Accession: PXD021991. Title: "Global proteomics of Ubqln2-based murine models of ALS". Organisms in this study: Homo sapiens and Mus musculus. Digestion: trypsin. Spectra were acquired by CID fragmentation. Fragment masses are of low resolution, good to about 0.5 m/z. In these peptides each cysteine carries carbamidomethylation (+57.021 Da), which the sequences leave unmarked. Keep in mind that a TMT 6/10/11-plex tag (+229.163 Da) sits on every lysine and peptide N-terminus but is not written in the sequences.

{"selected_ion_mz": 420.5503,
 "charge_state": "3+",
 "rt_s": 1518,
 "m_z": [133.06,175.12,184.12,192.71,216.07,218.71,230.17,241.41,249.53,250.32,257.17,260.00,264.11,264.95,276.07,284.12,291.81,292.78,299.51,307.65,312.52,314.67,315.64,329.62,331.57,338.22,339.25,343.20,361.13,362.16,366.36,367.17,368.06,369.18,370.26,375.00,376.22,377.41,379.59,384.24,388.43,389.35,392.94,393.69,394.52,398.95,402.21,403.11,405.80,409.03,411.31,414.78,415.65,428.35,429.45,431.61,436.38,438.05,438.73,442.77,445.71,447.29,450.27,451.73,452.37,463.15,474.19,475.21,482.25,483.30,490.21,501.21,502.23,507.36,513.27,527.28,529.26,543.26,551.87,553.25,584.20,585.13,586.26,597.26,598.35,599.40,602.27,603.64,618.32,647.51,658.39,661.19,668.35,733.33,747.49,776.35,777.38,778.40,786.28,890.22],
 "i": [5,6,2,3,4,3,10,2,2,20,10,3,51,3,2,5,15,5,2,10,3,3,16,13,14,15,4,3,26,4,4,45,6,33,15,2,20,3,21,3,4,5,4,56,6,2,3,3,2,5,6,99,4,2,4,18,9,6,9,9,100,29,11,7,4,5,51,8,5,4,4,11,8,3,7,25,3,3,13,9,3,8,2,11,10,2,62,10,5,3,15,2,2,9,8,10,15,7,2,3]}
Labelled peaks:
175.12	y1
264.11	b2²⁺
329.62	b3²⁺
361.13	y2
362.16	y2+i
367.17	b1 or y5²⁺
393.69	b4²⁺
414.78	precursor-H2O³⁺
447.29	y6²⁺
450.27	b5²⁺
474.19	y3
475.21	y3+i
527.28	b2
602.27	y4
658.39	b3
733.33	y5
786.28	b4
Putative IDs:
#1 HCMQLWR (99%)
Error: +2.0 ppm | Cleavages seen: 6 of 6 | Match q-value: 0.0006 | Measured neutral mass: 1258.629 Da | Order not fixed by the main ion series: none